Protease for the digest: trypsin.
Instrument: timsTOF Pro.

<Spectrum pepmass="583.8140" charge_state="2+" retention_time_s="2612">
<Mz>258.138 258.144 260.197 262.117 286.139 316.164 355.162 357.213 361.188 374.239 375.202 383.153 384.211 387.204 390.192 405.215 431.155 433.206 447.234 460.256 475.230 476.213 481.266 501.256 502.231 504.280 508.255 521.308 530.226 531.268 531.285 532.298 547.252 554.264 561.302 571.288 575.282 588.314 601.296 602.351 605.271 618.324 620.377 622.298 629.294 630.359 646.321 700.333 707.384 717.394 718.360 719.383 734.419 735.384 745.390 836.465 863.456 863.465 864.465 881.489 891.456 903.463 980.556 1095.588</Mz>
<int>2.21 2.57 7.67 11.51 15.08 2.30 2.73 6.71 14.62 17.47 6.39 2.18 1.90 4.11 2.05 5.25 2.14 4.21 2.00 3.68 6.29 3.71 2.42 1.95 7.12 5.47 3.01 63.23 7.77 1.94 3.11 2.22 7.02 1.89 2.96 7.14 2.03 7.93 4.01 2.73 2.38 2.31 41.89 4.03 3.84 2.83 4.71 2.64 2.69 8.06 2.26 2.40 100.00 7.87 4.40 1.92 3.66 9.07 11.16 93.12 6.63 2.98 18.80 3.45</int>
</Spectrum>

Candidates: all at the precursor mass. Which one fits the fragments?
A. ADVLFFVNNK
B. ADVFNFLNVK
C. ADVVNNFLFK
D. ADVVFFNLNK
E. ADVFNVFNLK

ADVFNVFNLK, labeled E. Matched b and y ions: 5 for A, 8 for B, 4 for C, 5 for D and 12 for E.

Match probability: 99%
Assignments: y2 (260.197), y3 (374.239), y4 (521.308), y5 (620.377), y6 (734.419), y7 (881.489), y8 (980.556), y9 (1095.588), b3 (286.139), b4 (433.206), b5 (547.252), b6 (646.321), y3-17 (357.213), y4-17 (504.280), y6-17 (717.394), y7-17 (864.465), b5-17 (530.226), b6-17 (629.294), a3 (258.144), a4 (405.215), a6 (618.324), FN internal (262.117), VFN internal (361.188), FNL internal (375.202), VFNV internal (460.256), NVFN internal (475.230), DVFN internal (476.213), FNVF internal (508.255)